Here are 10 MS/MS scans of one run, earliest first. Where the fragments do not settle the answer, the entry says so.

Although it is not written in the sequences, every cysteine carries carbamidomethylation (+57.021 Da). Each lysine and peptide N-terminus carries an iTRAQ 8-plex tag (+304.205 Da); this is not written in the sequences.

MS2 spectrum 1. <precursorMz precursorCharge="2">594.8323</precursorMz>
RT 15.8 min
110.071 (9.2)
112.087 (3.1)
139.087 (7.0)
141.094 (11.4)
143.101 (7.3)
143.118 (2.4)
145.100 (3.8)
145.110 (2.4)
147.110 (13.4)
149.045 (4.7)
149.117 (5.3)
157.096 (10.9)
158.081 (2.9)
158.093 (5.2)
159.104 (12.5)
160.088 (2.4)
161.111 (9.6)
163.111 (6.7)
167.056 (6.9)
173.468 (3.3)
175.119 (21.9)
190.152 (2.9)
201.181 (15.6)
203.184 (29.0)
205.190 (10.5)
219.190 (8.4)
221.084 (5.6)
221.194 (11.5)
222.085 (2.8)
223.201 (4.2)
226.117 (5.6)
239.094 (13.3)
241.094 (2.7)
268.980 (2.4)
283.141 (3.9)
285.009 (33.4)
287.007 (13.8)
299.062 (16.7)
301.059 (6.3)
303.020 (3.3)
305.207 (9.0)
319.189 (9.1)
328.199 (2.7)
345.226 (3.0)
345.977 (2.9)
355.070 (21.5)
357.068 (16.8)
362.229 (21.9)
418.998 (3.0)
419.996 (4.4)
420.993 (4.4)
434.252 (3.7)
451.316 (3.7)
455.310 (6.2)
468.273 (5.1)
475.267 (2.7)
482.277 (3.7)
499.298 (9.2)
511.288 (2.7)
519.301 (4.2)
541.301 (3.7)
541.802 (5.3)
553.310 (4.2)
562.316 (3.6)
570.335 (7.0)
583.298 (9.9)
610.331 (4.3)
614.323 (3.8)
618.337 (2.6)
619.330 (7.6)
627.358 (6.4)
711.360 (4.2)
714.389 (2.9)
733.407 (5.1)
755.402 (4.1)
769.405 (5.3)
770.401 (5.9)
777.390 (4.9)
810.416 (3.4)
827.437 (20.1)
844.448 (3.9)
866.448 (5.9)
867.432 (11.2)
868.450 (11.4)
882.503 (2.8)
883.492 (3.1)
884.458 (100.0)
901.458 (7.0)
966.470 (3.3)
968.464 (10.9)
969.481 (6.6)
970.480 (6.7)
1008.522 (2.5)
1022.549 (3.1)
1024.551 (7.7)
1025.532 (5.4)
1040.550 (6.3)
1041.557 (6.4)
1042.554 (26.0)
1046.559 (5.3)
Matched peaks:
- 112.087: immonium R-NH3
- 158.093: y1-NH3+
- 175.119: y1+
- 283.141: GPQ internal
- 328.199: y3-NH3+
- 345.226: y3+
- 362.229: b1+
- 553.310: y5-NH3+
- 562.316: b3+
- 570.335: y5+
- 610.331: y6-NH3+
- 619.330: b4+
- 627.358: y6+
- 714.389: y7+
- 810.416: y8-NH3+
- 827.437: y8+
- 844.448: b6+
- 901.458: b7+
Putative IDs:
1. GP(+15.99)SGPQGIR | 0.90

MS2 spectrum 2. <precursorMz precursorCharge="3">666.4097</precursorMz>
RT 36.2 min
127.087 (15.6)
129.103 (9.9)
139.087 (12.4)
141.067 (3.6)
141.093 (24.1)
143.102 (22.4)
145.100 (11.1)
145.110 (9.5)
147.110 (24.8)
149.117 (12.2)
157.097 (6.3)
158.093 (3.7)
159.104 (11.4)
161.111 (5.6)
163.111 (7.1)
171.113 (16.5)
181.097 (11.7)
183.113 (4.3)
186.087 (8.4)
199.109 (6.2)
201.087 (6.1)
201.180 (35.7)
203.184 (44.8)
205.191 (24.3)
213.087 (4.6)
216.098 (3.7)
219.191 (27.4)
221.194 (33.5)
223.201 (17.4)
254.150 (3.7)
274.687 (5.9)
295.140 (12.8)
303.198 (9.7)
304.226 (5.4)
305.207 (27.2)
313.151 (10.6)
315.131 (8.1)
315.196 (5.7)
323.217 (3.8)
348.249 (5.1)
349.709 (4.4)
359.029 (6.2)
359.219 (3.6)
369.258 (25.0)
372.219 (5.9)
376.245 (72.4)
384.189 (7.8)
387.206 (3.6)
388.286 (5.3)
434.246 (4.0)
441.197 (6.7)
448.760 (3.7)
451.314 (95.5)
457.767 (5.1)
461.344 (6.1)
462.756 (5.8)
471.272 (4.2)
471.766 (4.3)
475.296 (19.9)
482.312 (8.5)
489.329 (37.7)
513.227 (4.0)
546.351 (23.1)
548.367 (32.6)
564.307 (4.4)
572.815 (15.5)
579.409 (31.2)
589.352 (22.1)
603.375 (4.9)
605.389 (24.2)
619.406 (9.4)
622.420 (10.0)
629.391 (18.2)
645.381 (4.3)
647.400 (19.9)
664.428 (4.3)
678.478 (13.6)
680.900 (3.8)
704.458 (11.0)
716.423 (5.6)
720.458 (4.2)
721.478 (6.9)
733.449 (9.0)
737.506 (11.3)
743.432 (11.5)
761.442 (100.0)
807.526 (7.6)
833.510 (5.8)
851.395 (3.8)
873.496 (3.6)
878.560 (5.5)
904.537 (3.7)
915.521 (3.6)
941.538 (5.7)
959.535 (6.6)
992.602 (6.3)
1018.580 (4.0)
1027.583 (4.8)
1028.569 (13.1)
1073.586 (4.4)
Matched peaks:
- 274.687: y2++
- 369.258: b1++
- 451.314: y1+
- 475.296: b3++
- 548.367: y2+
- 589.352: b5++
- 619.406: y3+
- 680.900: b7-NH3++
- 737.506: b1+
Putative IDs:
1. KPDIDVTAPK selected as M+1 | 0.99

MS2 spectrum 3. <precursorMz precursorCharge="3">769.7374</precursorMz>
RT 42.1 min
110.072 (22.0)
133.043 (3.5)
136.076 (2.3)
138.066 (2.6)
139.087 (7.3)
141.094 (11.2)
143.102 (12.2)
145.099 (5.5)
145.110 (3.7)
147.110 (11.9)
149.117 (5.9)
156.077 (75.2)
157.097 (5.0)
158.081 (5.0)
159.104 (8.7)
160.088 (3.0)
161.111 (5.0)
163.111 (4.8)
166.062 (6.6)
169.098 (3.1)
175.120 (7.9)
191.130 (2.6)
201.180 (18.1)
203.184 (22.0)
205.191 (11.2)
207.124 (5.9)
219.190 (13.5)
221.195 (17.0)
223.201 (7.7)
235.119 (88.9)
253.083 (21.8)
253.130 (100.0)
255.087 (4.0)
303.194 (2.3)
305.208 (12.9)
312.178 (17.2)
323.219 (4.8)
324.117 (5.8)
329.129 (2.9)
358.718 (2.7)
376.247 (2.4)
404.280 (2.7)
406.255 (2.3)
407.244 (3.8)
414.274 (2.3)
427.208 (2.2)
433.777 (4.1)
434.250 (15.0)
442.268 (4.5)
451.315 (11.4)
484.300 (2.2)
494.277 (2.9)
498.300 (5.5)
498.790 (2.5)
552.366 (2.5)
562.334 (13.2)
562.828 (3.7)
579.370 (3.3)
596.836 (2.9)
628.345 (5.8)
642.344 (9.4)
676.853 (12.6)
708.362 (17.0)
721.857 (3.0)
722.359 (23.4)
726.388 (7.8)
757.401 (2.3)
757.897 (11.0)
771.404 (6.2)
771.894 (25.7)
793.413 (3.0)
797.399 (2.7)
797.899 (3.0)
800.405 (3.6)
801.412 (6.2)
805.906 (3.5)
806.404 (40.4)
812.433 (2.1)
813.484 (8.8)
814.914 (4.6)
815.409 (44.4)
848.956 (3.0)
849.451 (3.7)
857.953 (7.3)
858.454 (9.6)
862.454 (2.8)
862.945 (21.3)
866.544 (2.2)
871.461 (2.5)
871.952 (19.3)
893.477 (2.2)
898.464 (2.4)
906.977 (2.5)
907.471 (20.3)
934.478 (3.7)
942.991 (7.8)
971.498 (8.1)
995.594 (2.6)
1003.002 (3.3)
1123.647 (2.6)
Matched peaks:
- 110.072: immonium H
- 133.043: immonium C(cam)
- 138.066: y1-H2O+
- 156.077: y1+
- 235.119: y2-H2O+
- 253.130: y2+
- 406.255: a1+
- 433.777: b2++
- 434.250: b1+
- 494.277: y5+
- 498.300: b3++
- 562.334: b4++
- 642.344: b5++
- 722.359: b6++
- 771.894: b7++
- 806.404: b8-H2O++
- 815.409: b8++
- 862.945: b9-H2O++
- 866.544: b2+
- 871.952: b9++
- 898.464: b10-H2O++
- 907.471: b10++
- 934.478: b11-NH3++
- 942.991: b11++
- 971.498: b12++
- 995.594: b3+
- 1123.647: b4+
Putative IDs:
1. EKEQCCVSLAAGLPH | 0.99

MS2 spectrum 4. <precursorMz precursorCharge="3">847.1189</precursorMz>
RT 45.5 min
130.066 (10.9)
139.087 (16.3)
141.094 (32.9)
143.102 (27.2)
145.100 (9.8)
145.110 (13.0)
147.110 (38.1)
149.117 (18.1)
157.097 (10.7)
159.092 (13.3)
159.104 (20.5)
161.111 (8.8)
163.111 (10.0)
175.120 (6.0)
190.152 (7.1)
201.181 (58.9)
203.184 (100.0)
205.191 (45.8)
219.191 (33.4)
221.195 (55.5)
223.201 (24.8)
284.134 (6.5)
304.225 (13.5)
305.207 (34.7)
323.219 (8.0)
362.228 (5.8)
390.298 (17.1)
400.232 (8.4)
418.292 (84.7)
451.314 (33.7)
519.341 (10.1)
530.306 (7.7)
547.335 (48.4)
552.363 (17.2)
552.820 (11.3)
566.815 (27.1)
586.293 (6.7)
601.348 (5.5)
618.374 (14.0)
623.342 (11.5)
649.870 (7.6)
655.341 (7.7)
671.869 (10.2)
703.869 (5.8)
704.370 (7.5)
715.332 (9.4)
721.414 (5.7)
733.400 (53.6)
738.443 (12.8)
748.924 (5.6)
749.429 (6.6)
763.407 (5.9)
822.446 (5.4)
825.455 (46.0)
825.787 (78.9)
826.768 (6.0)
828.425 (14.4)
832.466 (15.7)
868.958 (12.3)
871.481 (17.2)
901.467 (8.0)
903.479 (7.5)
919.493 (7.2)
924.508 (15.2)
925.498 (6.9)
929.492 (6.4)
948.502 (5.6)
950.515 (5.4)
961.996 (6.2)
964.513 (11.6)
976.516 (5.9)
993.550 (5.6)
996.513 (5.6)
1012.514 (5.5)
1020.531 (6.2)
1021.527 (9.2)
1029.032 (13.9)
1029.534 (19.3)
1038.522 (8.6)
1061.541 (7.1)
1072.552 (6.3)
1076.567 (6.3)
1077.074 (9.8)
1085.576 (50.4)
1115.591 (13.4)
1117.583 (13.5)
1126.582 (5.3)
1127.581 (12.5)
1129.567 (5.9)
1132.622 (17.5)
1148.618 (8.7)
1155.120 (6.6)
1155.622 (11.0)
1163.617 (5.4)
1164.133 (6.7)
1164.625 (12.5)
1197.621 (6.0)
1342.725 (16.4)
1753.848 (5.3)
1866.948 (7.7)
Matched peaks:
- 159.092: immonium W
- 390.298: a1+
- 400.232: VSGR internal
- 418.292: b1+
- 451.314: y1+
- 519.341: a2+
- 547.335: b2+
- 552.363: y2+
- 566.815: b8++
- 618.374: b3+
- 623.342: b9++
- 671.869: b10++
- 703.869: y9++
- 704.370: y9++ iso1
- 721.414: y3-NH3+
- 733.400: b4+
- 738.443: y3+
- 832.466: b5+
- 903.479: y13++
- 919.493: b6+
- 976.516: b7+
- 996.513: y15++
- 1115.591: b8-NH3+
- 1132.622: b8+
- 1342.725: b10+
Putative IDs:
1. LEADVSGRP(+15.99)PPTMEWTK selected as M+1 | 0.55
2. LEADVSGRPP(+15.99)PTMEWTK selected as M+1 | 0.30
3. LEADVSGRPPPTM(+15.99)EWTK selected as M+1 | 0.10
The peaks do not settle the modification site.

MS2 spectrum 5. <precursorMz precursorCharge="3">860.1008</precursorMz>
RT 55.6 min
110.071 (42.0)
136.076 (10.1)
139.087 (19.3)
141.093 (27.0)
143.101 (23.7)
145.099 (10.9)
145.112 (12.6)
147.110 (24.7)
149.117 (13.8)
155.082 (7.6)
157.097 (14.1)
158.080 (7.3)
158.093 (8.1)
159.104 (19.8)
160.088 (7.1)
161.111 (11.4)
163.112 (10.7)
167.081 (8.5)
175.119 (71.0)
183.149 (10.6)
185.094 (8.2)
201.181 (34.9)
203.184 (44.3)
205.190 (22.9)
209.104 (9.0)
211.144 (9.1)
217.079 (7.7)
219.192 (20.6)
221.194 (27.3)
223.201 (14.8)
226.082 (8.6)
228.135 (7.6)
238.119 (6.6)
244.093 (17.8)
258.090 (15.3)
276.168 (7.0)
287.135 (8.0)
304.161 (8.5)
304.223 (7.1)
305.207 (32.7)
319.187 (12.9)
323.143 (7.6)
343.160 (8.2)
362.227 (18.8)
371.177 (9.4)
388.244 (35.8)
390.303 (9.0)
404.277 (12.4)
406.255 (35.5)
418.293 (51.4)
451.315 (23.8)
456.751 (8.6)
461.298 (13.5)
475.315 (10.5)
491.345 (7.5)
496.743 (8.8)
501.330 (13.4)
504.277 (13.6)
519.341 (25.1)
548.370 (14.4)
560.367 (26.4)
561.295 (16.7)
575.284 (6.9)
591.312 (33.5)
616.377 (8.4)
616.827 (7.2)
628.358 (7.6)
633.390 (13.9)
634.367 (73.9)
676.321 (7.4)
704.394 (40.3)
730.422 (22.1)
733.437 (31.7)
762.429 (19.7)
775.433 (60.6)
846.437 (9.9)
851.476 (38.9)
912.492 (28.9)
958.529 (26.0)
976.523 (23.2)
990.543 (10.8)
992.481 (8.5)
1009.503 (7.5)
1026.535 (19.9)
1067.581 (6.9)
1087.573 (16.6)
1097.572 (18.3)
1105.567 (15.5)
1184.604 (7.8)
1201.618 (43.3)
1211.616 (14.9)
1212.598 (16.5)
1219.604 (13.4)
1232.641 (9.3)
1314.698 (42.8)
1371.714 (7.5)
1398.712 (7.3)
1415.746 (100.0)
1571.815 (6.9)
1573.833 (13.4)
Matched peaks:
- 110.071: immonium H
- 158.093: y1-NH3+
- 175.119: y1+
- 287.135: y2-NH3+
- 304.161: y2+
- 343.160: DVQ internal
- 390.303: a1+
- 418.293: b1+
- 456.751: y8++
- 491.345: a2+
- 501.330: b2-H2O+
- 504.277: y4+
- 519.341: b2+
- 591.312: y5+
- 634.367: b3+
- 704.394: y6+
- 733.437: b4+
- 775.433: y7+
- 912.492: y8+
- 958.529: b6-H2O+
- 976.523: b6+
- 1009.503: y9-NH3+
- 1026.535: y9+
- 1087.573: b7-H2O+
- 1097.572: y10+
- 1105.567: b7+
- 1201.618: b8-H2O+
- 1211.616: y11+
- 1219.604: b8+
Putative IDs:
1. LTDVQDENFNANHALSSLER selected as M+1 | 0.95

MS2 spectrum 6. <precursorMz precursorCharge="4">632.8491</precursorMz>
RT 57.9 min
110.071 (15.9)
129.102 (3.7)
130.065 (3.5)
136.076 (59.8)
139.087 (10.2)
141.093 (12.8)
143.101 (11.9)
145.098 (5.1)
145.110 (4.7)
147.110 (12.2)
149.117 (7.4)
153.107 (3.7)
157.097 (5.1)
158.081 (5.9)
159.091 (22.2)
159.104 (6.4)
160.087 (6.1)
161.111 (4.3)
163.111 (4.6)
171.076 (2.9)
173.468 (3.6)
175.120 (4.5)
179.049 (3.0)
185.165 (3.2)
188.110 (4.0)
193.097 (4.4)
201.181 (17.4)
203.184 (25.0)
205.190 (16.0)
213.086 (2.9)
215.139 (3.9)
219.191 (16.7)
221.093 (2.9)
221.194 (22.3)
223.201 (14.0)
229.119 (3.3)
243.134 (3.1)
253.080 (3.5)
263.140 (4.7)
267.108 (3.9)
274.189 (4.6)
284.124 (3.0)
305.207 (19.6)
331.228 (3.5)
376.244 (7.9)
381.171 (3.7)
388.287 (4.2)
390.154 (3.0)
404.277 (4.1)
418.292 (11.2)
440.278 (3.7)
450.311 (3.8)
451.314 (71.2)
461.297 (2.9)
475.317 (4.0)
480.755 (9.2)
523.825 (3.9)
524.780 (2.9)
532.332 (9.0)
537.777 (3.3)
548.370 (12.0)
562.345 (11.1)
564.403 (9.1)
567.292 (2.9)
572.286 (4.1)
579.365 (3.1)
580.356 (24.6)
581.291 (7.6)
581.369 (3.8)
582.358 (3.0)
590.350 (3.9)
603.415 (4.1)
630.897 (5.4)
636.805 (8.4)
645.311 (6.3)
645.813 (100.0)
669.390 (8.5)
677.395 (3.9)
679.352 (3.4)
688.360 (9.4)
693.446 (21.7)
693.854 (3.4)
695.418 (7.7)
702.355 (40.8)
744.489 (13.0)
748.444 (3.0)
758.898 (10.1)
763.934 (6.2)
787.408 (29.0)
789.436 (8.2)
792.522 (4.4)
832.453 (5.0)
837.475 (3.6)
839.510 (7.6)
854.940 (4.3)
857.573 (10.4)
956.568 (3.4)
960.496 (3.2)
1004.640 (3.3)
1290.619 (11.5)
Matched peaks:
- 136.076: immonium Y
- 193.097: GY-CO internal
- 215.139: EI-CO internal
- 221.093: GY internal
- 243.134: EI internal
- 263.140: YV internal
- 451.314: y1+
- 480.755: b6++
- 537.777: b8++
- 562.345: y2-H2O+
- 572.286: b9-H2O++
- 580.356: y2+
- 581.291: b9++
- 590.350: b2+
- 636.805: b10-H2O++
- 645.813: b10++
- 669.390: b3-H2O+
- 693.446: y3+
- 702.355: b11++
- 758.898: b12++
- 787.408: b13++
- 960.496: b6+
- 1290.619: b10+
Putative IDs:
1. ERPASDGGSEILGYVLEK | 0.99

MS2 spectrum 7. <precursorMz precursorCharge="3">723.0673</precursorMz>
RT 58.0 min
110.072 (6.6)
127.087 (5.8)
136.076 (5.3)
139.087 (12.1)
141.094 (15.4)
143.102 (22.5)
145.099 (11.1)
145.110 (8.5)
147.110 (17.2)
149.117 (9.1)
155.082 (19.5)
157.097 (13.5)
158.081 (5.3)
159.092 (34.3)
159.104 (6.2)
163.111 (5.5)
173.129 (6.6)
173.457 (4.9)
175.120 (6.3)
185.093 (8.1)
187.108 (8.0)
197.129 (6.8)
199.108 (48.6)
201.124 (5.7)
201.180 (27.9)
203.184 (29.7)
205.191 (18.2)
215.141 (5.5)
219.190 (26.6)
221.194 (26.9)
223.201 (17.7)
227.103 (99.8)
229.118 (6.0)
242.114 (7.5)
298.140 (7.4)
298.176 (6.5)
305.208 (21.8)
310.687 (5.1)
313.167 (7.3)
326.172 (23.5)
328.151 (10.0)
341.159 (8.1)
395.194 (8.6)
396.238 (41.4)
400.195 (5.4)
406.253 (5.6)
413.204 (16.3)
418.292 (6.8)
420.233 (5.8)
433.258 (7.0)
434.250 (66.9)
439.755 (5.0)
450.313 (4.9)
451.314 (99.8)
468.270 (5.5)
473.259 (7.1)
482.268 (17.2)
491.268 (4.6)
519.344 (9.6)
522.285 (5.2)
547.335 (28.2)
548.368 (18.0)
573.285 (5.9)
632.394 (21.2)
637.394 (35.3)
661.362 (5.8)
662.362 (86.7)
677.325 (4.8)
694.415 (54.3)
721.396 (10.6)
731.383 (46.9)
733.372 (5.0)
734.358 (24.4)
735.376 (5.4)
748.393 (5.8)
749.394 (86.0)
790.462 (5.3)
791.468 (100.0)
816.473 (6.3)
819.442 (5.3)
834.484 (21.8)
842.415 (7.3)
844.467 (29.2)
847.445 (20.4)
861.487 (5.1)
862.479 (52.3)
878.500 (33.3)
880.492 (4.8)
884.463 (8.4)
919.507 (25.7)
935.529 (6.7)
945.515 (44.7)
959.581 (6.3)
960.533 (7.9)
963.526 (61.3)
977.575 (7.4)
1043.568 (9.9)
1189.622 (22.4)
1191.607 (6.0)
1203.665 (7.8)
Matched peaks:
- 127.087: PG-CO internal
- 155.082: PG internal
- 157.097: SP-CO internal
- 159.092: immonium W
- 173.129: SI-CO internal
- 185.093: SP internal
- 187.108: VS internal
- 199.108: TP internal
- 201.124: SI internal
- 227.103: PE internal
- 229.118: LD internal
- 242.114: SPG internal
- 310.687: y2-NH3++
- 326.172: PEV internal
- 328.151: TPE internal
- 341.159: PGW internal
- 396.238: y4++
- 413.204: PEVS internal
- 434.250: b1+
- 439.755: y5++
- 451.314: y1+
- 519.344: a2+
- 547.335: b2+
- 637.394: y2+
- 662.362: b3+
- 694.415: y3+
- 721.396: a4+
- 731.383: b4-H2O+
- 749.394: b4+
- 791.468: y4+
- 834.484: a5+
- 844.467: b5-H2O+
- 862.479: b5+
- 878.500: y5+
- 935.529: a6+
- 945.515: b6-H2O+
- 960.533: y6-NH3+
- 963.526: b6+
- 977.575: y6+
- 1189.622: b8+
- 1203.665: y8+
Putative IDs:
1. ELDSITPEVSPGWK selected as M+1 | 0.99

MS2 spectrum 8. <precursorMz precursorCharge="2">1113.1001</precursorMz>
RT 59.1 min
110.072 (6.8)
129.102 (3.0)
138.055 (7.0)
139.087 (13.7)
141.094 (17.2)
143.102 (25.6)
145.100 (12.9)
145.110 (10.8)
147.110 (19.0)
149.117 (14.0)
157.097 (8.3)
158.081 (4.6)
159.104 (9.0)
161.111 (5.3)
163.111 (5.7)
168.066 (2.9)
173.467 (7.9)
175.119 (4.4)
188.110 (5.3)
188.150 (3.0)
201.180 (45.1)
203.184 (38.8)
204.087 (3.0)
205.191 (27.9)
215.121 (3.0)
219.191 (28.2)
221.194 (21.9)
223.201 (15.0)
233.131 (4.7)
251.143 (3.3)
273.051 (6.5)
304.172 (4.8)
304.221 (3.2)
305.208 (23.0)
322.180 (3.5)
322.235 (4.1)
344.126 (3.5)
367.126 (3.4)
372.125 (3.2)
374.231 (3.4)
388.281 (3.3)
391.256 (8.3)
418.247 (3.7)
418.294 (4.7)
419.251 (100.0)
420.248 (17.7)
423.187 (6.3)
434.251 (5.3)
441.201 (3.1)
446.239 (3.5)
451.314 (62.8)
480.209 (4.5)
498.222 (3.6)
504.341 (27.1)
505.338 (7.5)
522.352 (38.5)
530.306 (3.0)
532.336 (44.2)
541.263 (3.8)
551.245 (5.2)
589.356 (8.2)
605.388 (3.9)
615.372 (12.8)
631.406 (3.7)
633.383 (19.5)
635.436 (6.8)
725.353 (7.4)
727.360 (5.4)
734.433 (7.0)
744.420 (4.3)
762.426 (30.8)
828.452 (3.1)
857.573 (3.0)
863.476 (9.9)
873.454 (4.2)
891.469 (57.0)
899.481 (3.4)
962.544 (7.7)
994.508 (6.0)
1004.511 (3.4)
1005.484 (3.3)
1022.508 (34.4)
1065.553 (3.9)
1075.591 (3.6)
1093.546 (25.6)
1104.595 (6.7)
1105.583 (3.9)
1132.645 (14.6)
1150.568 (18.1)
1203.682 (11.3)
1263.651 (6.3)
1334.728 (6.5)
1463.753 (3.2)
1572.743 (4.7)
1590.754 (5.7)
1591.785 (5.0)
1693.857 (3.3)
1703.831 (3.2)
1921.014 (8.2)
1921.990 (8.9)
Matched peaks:
- 391.256: a1+
- 419.251: b1+
- 451.314: y1+
- 504.341: a2+
- 522.352: y2+
- 532.336: b2+
- 605.388: a3+
- 615.372: b3-H2O+
- 633.383: b3+
- 635.436: y3+
- 734.433: a4+
- 744.420: b4-H2O+
- 762.426: b4+
- 863.476: a5+
- 873.454: b5-H2O+
- 891.469: b5+
- 962.544: y6+
- 994.508: a6+
- 1005.484: b6-NH3+
- 1022.508: b6+
- 1065.553: a7+
- 1093.546: b7+
- 1132.645: y8+
- 1150.568: b8+
- 1203.682: y9+
- 1263.651: b9+
- 1334.728: y10+
- 1463.753: y11+
- 1572.743: b12-H2O+
- 1590.754: b12+
- 1693.857: y13+
- 1703.831: b13+
Putative IDs:
1. NLTEEMAGLD(-18.01)ETIAK | 0.40
2. NLTEEMAGLDE(-18.01)TIAK | 0.35
3. NLTEEMAGLDET(-18.01)IAK | 0.15
The peaks do not settle the modification site.

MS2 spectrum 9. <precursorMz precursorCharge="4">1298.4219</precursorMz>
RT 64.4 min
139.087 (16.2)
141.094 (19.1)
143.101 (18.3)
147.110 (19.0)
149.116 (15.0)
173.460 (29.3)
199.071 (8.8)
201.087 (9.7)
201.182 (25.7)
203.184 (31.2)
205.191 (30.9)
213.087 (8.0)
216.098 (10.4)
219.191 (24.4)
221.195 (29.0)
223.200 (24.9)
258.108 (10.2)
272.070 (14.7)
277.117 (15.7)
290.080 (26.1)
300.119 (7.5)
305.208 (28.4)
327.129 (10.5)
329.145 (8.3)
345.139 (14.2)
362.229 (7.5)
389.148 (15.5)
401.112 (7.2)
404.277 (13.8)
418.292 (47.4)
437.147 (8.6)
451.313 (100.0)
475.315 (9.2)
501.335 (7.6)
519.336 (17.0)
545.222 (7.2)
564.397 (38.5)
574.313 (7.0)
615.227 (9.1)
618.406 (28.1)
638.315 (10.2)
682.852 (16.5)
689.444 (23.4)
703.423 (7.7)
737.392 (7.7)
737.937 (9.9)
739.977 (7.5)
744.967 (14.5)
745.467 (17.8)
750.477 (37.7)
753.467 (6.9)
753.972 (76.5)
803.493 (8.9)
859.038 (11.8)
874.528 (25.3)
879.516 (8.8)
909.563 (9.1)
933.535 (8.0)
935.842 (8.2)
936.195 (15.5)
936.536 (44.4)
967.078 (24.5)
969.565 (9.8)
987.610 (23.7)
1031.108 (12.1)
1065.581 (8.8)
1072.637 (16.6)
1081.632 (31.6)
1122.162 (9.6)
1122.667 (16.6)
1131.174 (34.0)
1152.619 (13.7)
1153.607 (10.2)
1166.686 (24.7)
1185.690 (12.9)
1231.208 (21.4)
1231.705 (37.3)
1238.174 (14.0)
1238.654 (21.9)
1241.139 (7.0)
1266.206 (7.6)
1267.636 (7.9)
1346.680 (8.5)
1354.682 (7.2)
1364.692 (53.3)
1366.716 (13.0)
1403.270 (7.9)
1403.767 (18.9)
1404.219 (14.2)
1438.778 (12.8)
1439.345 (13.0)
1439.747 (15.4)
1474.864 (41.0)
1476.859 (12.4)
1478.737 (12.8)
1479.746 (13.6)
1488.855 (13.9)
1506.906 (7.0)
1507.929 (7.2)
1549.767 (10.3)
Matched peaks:
- 201.087: AE internal
- 213.087: PD internal
- 216.098: SQ internal
- 258.108: QE internal
- 272.070: EC-H2O internal
- 277.117: FE internal
- 290.080: EC internal
- 300.119: PDS internal
- 327.129: NPD internal
- 329.145: QEA internal
- 345.139: TDQ internal
- 389.148: CEV internal
- 418.292: b1+
- 437.147: FEC internal
- 451.313: y1+
- 501.335: b2-H2O+
- 519.336: b2+
- 564.397: y2+
- 618.406: b3+
- 682.852: y9++
- 689.444: b4+
- 744.967: b10-H2O++
- 745.467: b10-NH3++
- 750.477: y3+
- 753.972: b10++
- 803.493: b6+
- 859.038: b12++
- 874.528: b7+
- 879.516: y4+
- 909.563: b13++
- 936.536: y5+
- 967.078: b14++
- 987.610: b8+
- 1031.108: b15++
- 1065.581: y6+
- 1072.637: b16-H2O++
- 1081.632: b16++
- 1122.162: b17-H2O++
- 1122.667: b17-NH3++
- 1131.174: b17++
- 1152.619: y7+
- 1166.686: b18++
- 1231.208: b19++
- 1231.705: b19++ iso1
- 1266.206: b20-NH3++
- 1267.636: y8+
- 1346.680: y9-H2O+
- 1364.692: y9+
- 1403.270: b22++
- 1403.767: b22++ iso1
- 1438.778: b23++
- 1478.737: y10+
- 1479.746: y10+ iso1
- 1549.767: y11+
Putative IDs:
1. LTVAGGAISKPLTDQTVAESQEAVFECEVANPDSEGEWLK selected as M+2 | 0.98

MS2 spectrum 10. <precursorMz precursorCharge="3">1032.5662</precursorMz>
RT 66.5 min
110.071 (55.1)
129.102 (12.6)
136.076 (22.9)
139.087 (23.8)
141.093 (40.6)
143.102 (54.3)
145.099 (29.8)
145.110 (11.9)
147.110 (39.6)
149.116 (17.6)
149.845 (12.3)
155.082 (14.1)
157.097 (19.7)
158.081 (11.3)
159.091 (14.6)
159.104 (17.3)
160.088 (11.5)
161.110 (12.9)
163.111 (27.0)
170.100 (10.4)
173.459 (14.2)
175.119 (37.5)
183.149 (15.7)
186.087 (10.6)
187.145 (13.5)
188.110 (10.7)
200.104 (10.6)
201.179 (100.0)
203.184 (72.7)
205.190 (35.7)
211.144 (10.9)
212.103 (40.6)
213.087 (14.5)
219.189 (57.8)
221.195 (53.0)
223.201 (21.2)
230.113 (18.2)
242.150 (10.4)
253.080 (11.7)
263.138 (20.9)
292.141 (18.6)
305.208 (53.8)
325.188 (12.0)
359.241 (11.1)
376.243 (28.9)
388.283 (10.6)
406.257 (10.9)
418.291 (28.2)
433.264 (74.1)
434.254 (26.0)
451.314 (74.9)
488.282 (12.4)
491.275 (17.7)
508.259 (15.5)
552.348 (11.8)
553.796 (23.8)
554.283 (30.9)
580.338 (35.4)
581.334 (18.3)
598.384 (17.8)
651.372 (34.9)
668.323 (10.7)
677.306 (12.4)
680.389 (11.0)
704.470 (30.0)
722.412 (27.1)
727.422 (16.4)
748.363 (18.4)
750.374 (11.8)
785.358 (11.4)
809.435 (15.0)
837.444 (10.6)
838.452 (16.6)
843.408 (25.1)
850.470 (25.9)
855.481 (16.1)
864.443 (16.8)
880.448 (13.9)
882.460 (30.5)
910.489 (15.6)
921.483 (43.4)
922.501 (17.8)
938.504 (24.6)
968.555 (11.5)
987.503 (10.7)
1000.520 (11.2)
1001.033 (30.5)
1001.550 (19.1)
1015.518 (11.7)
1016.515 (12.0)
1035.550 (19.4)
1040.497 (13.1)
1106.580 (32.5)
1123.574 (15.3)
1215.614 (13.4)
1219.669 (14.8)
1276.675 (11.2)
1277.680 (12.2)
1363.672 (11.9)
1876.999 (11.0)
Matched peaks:
- 159.091: immonium W
- 175.119: y1+
- 359.241: y3+
- 488.282: y4+
- 552.348: a2+
- 580.338: b2+
- 651.372: b3+
- 722.412: b4+
- 748.363: y6+
- 850.470: b5+
- 938.504: y13++
- 1035.550: b7+
- 1106.580: b8+
- 1219.669: b9+
- 1277.680: y8-NH3+
Putative IDs:
1. QFAAQANAIGPWIQNKMEEIAR selected as M+1 | 0.95

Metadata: The sample originates from Sus scrofa domesticus. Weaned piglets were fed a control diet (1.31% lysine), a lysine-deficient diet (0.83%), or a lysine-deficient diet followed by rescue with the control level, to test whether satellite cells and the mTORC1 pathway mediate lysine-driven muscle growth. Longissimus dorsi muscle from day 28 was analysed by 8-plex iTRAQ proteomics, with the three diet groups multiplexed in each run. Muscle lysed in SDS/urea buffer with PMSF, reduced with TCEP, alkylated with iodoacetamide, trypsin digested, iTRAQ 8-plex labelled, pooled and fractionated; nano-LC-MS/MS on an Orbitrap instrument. The sample: run type: fraction series; strain: Duroc x Landrace x Large White crossbred; material: longissimus dorsi skeletal muscle; multiplexed diets: control (1.31% lysine), lysine deficiency (0.83% lysine), lysine rescue, pooled reference; fraction: 12. Proteins were digested with trypsin. Instrument and fragmentation method: Orbitrap Fusion, HCD.